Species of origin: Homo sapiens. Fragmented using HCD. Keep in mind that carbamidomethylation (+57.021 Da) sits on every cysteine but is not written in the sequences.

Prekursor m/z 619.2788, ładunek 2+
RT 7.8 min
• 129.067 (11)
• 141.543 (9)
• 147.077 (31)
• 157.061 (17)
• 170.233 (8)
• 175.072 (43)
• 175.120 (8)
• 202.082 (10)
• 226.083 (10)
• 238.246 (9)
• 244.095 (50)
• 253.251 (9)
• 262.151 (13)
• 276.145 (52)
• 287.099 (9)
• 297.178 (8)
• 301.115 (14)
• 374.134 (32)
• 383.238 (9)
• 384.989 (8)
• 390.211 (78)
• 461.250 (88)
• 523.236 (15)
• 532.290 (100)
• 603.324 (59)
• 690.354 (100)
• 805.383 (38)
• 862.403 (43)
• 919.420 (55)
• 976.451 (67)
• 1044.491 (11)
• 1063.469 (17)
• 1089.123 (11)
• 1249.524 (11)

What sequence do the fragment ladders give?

The neutral mass of the precursor (m/z 619.2788, 2+) is 1236.543 Da.

The y ions, taken from the C-terminus, build up from water plus a proton (19.018):
y1 175.120: +156.102 = R
y2 262.151: +87.031 = S
y 390.211: +128.060 = a gap consistent with Q, or A + G
y 461.250: +71.039 = A
y 532.290: +71.040 = A
y 603.324: +71.034 = A
y 690.354: +87.030 = S
y 805.383: +115.029 = D
y 862.403: +57.020 = G
y 919.420: +57.017 = G
y 976.451: +57.031 = G
y 1063.469: +87.018 = S
What remains between the final y ion and the whole peptide (MH+)? 174.08 = maybe S + S

So far the sequence reads [174.08 Da]SGGGDSAAA[128.060 Da]SR, with masses in place of the unread parts.

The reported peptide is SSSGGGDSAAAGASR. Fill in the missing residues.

174.08 Da is SS, whose residues add up to 174.064.
128.060 Da is GA, whose residues add up to 128.059.
Calculated mass 1236.533 Da; observed 1236.543 Da.

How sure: almost certain
Peak assignments: 690.354 [y8]; 532.290 [y6]; 461.250 [y5]; 390.211 [y4]; 976.451 [y12]; 603.324 [y7]; 919.420 [y11]; 244.095 [b3-18]; 175.072 [b2]; 862.403 [y10]; 805.383 [y9]; 147.077 [a2]; 157.061 [b2-18]; 1063.469 [y13]; 523.236 [y13-18^2]; 301.115 [b4-18]; 262.151 [y2]; 129.067 [internal AG]; 202.082 [internal SGG]; 287.099 [internal GGGD]; 175.120 [y1]